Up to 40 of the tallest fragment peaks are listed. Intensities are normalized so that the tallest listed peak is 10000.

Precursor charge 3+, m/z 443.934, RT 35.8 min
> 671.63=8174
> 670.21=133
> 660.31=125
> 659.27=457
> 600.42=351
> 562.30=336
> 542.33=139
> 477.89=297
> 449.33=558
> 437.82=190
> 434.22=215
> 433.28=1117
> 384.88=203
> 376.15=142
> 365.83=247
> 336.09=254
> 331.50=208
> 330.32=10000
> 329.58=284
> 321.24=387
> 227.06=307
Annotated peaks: y4-H2O^2 at 321.24, y4^2 at 330.32, b4^2 at 336.09, y5^2 at 365.83, b5^2 at 384.88, y2 at 433.28, y2 M+1 at 434.22, b6^2 at 449.33, b7^2 at 477.89, y3 at 562.30, b3 at 600.42, y4 at 659.27, y4 M+1 at 660.31, b4 at 671.63
Candidates: {"[+229.1629]-IAWAPEGK[+229.1629]": "99%"}
Chemical formula: C57[13C]8H102N12[15N]2O15; Explained intensity: 94%; Backbone bonds with an ion: 5 of 7; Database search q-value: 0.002; Organism: Homo sapiens; Order not shown by the fragments: I1-W3

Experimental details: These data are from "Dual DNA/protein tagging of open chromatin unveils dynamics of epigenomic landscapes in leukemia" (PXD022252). The material is from Homo sapiens. Proteolysis: trypsin. Spectra were acquired by CID fragmentation; the instrument was LTQ Orbitrap. Low-resolution MS/MS; allow 0.5 m/z on fragment masses.